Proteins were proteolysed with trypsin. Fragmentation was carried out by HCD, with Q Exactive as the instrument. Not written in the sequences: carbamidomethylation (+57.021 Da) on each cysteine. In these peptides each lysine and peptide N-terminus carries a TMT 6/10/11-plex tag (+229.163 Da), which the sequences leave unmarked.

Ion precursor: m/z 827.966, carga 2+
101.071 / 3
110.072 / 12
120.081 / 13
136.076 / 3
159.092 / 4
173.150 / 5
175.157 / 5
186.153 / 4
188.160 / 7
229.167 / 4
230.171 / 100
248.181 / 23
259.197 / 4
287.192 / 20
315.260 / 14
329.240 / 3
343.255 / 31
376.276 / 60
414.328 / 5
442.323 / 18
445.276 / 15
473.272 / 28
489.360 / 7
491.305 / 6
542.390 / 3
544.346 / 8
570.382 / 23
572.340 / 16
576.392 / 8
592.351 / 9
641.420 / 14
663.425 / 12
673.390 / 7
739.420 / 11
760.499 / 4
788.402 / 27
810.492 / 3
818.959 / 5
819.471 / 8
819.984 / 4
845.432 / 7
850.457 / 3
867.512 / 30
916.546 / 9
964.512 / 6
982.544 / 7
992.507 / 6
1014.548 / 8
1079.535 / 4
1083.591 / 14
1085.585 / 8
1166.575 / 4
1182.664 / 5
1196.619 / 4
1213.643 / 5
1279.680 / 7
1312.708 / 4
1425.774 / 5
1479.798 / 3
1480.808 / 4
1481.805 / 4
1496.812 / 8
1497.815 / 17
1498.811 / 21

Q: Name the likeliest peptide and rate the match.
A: GWVTDGFSSLK
Confidence: 0.99

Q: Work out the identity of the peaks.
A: 230.171 -> tag ion, 376.276 -> y1, 867.512 -> y6, 473.272 -> b2, 287.192 -> b1, 572.340 -> b3, 445.276 -> a2, 1083.591 -> y8, 120.081 -> imm. F, 663.425 -> y4, 576.392 -> y3, 544.346 -> a3, 845.432 -> b6, 982.544 -> y7, 673.390 -> b4, 489.360 -> y2, 964.512 -> a7, 992.507 -> b7, 1182.664 -> y9, 818.959 -> parent-H2O^2, 1166.575 -> b9, 259.197 -> a1, 1079.535 -> b8, 159.092 -> imm. W, 810.492 -> y5
Looks chimeric with: LVQAFQFTDK, charge 2, m/z 827.99; its peaks: 442.323 -> b2, 491.305 -> y2, 570.382 -> b3, 592.351 -> y3, 641.420 -> b4, 739.420 -> y4, 916.546 -> b6, 1014.548 -> y6, 1085.585 -> y7, 1213.643 -> y8, 1312.708 -> y9